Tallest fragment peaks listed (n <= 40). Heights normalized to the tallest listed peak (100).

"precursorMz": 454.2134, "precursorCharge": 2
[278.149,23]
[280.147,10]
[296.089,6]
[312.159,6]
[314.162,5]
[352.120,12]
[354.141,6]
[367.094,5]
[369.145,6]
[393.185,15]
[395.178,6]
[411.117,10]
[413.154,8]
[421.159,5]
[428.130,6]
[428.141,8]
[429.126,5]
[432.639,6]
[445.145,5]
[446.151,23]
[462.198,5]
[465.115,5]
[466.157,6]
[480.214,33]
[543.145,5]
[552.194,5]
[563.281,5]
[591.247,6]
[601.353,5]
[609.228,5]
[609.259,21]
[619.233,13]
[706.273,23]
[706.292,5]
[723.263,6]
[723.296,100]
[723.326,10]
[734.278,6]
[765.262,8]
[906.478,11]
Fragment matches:
- y2, 278.149
- y3, 393.185
- y4, 480.214
- y5, 609.259
- y6, 723.296
- y4-H2O, 462.198
- y5-H2O, 591.247
- y6-NH3, 706.273
- int. NESD, 446.151
First choice: AINESDMK
Match probability: 0.99
Bonds covered: 5 of 7 | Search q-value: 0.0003 | From protein: Glutamine synthetase (glnA, A0A0H3C9D7) | Protein positions: 61-68 | Species: Caulobacter vibrioides | Neutral mass: 906.412 Da | Order not fixed by the main ion series: A1-I2, M7-K8

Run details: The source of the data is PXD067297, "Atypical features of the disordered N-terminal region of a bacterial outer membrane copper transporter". Species sampled: Caulobacter vibrioides NA1000. Sample details: strain: NA1000; medium: PYE. The enzyme used for digestion was trypsin. Instrument of acquisition: timsTOF Pro.